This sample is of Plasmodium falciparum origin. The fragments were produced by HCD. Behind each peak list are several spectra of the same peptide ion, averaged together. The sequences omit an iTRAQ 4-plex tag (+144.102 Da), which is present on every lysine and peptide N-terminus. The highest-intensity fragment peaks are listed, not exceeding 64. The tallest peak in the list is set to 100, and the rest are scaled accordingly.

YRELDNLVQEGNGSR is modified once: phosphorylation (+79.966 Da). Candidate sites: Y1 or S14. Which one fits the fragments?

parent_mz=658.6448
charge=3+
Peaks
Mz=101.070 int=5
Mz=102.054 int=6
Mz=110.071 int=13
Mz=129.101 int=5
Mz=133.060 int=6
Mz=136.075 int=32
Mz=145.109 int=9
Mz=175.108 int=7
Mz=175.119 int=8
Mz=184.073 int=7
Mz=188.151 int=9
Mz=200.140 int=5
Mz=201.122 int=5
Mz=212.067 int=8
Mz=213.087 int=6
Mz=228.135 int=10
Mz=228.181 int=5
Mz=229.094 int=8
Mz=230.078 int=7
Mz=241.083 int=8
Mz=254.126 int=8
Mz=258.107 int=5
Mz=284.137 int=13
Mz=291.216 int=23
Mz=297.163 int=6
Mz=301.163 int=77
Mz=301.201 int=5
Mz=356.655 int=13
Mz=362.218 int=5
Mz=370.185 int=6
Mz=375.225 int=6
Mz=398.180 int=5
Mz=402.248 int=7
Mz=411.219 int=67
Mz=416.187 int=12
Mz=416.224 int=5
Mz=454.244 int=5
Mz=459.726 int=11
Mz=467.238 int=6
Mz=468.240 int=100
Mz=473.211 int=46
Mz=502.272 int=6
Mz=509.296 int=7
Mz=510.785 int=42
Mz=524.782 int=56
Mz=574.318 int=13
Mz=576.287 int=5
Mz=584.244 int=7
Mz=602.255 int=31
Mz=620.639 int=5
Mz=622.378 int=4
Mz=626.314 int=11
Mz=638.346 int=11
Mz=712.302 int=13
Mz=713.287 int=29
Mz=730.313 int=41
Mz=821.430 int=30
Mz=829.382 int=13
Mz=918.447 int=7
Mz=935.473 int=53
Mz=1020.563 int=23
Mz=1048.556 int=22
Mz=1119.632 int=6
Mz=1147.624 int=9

The modified residue is S14: YRELDNLVQEGNGS[+79.9663]R. S14 accounts for b5++ at 411.219, b6++ at 468.240 and b7++ at 524.782, which Y1 cannot do.

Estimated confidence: very high
Peak identities:
* 101.070 = Imm-Q
* 102.054 = Imm-E
* 136.075 = Imm-Y
* 145.109 = intact tag
* 175.119 = y1
* 200.140 = int NL-CO
* 228.135 = int NL
* 229.094 = int GNG
* 230.078 = int DN
* 258.107 = int QE
* 297.163 = b3++
* 301.163 = y3-H3PO4
* 411.219 = b5++
* 459.726 = b6-NH3++
* 468.240 = b6++
* 524.782 = b7++
* 574.318 = b8++
* 576.287 = b3-NH3
* 638.346 = b9++
* 821.430 = b5
* 918.447 = b6-NH3
* 935.473 = b6
* 1020.563 = a7
* 1048.556 = b7
* 1119.632 = a8
* 1147.624 = b8